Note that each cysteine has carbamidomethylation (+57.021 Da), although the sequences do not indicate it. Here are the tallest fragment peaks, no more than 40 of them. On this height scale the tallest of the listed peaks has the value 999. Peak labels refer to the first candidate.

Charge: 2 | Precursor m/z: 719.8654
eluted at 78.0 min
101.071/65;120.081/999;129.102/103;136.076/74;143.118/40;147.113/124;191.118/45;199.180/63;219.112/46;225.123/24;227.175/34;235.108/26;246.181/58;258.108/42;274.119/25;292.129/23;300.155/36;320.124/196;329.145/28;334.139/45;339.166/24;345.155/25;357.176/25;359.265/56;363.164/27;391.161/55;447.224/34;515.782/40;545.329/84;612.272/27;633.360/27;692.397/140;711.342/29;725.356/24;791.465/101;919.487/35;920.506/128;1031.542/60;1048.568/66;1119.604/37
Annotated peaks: 147.113 y1 | 246.181 y2 | 359.265 y3 | 545.329 y5 | 692.397 y6 | 791.465 y7 | 920.506 y8 | 1048.568 y9 | 1119.604 y10 | 320.124 b3 | 391.161 b4 | 129.102 y1-H2O | 1031.542 y9-NH3 | 515.782 y9-H2O 2+ | 292.129 a3 | 363.164 a4 | 191.118 int. FA-CO | 219.112 int. FA | 258.108 int. QE | 300.155 int. GEL | 329.145 int. AQE | 334.139 int. DFA | 339.166 int. QEV-H2O | 357.176 int. QEV | 447.224 int. FGEL | 101.071 imm(Q) | 120.081 imm(F)
Rank 1: GDFAQEVFGELVK
Certainty: 99%
Formula: C66H99N15O21 | Theoretical neutral mass: 1437.7140 Da | Intensity explained: 86% | Cleavages seen: 9 of 12 | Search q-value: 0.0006

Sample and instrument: The proteins had been digested by trypsin. Spectra were acquired on Q Exactive HF.